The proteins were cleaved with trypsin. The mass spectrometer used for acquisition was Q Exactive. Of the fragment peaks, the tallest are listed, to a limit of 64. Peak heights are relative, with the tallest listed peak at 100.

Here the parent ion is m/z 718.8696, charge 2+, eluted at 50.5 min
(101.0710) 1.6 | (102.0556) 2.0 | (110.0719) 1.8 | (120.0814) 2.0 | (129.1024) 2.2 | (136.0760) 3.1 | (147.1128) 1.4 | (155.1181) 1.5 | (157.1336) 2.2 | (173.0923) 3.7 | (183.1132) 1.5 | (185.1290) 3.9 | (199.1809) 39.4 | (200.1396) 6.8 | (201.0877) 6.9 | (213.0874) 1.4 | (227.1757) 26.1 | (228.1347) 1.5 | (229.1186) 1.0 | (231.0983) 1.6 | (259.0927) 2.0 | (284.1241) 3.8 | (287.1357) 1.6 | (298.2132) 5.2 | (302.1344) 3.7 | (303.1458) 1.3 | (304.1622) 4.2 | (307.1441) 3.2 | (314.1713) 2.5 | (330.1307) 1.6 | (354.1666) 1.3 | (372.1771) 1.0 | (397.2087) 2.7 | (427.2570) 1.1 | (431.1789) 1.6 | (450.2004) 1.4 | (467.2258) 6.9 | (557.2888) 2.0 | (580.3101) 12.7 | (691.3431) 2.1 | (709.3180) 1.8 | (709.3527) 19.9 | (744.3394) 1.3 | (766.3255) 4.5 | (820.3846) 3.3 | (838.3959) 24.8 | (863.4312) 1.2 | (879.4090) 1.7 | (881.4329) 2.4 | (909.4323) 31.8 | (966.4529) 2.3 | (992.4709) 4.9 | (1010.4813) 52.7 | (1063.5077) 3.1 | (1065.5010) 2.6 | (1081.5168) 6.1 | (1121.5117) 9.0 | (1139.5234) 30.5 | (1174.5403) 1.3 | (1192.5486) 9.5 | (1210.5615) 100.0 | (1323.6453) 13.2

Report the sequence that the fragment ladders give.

The neutral mass is 1435.725 Da for the 2+ precursor at m/z 718.8696.

The y series is read from the C-terminus and starts from water plus a proton (19.018):
y2 304.1622: +285.1444 = a gap that fits E + R, or V + W (order open)
y3 467.2258: +163.0636 = Y
y4 580.3101: +113.0843 = L/I
y5 709.3527: +129.0426 = E
y6 838.3959: +129.0432 = E
y7 909.4323: +71.0364 = A
y8 1010.4813: +101.0490 = T
y9 1139.5234: +129.0421 = E
y10 1210.5615: +71.0381 = A
y11 1323.6453: +113.0838 = L/I
Whole peptide (MH+) minus the last y ion: 113.09 = L/I

Start at 1.007 (a proton) and follow the b series from the N-terminus:
b2 227.1757: +226.1684 = possibly L/I + L/I
b3 298.2132: +71.0375 = A
b4 427.2570: +129.0438 = E

Partial sequence: LLAETAEELY(285.1444 Da). L = Leu or Ile.

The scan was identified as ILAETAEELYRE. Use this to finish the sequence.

The gap of 285.1444 is RE, calculated 285.144.
Total: 1435.719 Da calculated, 1435.725 Da from the precursor.

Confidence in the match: 99%
Fragment annotation: 304.1622 y2, 467.2258 y3, 580.3101 y4, 709.3527 y5, 838.3959 y6, 909.4323 y7, 1010.4813 y8, 1139.5234 y9, 1210.5615 y10, 1323.6453 y11, 227.1757 b2, 298.2132 b3, 427.2570 b4, 287.1357 y2-NH3, 450.2004 y3-NH3, 691.3431 y5-H2O, 820.3846 y6-H2O, 992.4709 y8-H2O, 1121.5117 y9-H2O, 1192.5486 y10-H2O, 199.1809 a2, 157.1336 internal LA-CO, 173.0923 internal TA, 185.1290 internal LA, 201.0877 internal AE, 213.0874 internal ET-H2O, 231.0983 internal ET, 259.0927 internal EE, 284.1241 internal AET-H2O, 302.1344 internal AET, 314.1713 internal LAE, 330.1307 internal AEE, 354.1666 internal EEL-H2O, 372.1771 internal EEL, 431.1789 internal ETAE, 102.0556 E immonium, 136.0760 Y immonium